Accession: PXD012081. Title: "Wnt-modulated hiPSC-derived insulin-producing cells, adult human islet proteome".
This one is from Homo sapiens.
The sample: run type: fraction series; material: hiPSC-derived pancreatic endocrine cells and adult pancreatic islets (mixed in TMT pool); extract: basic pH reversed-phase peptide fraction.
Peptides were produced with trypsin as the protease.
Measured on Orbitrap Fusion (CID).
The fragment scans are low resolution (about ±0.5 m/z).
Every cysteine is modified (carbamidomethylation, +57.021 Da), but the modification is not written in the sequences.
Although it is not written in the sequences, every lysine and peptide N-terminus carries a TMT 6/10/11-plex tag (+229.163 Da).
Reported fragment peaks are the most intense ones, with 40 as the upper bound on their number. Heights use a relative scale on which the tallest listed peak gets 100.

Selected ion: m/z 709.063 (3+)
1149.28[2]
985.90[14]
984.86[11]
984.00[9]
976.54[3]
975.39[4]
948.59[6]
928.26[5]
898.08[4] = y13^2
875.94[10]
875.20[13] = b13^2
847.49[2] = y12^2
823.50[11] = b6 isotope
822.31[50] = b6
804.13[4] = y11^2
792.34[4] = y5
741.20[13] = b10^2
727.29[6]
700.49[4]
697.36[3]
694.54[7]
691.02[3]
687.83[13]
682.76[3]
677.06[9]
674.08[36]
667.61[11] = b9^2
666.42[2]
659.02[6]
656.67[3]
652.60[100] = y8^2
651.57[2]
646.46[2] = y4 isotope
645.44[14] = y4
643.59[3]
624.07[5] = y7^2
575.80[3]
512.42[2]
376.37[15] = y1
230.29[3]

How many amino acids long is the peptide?
Residue count: 14.

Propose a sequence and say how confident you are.
  TTSSTDGPKFPGDK (confidence 0.99)